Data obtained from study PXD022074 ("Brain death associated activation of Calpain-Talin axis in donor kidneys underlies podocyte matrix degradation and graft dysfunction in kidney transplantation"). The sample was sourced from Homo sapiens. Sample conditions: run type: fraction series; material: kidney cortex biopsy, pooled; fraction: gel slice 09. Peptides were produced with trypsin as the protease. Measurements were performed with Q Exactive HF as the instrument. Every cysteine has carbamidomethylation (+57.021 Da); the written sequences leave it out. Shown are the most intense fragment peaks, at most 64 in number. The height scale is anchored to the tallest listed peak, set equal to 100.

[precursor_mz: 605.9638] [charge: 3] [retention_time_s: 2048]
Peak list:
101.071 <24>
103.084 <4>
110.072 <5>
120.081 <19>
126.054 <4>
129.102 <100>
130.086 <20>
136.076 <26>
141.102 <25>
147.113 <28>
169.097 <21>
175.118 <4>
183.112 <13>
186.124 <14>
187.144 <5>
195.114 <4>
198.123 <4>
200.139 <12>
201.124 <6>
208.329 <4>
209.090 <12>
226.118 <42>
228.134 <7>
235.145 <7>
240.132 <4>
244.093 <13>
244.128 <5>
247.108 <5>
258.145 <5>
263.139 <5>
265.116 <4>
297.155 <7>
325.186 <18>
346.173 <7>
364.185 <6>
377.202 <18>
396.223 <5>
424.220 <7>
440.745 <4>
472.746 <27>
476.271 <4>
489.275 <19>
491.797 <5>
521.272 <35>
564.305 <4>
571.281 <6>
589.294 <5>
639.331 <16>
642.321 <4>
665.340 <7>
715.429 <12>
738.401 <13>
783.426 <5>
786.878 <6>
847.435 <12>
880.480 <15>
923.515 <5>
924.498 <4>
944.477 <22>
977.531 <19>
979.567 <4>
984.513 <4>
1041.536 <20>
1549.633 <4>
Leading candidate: DKDQSDGFGKVYVTEK [almost certain]
Modifications: none | Chemical formula: C79H122N20O29 | Calculated mass: 1814.8687 Da | Precursor mass error: +0.5 ppm | Share of listed intensity explained: 44% | Bonds covered: 9 of 15 | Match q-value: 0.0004 | Measured neutral mass: 1814.870 Da | Residues whose order the peaks leave open: D1-K2, D3-Q4, S5-D6, G7-F8, G9-K10, T14-E15
Peaks accounted for:
147.11	y1
377.20	y3
476.27	y4
639.33	y5
738.40	y6
923.52	y8
564.31	y10++
665.34	y12++
786.88	y14++
244.13	b2
129.10	y1-H2O
130.09	y1-NH3
258.15	y2-H2O
226.12	b2-H2O
346.17	int(YVT-H2O)
364.19	int(YVT)
101.07	immonium Q
120.08	immonium F
136.08	immonium Y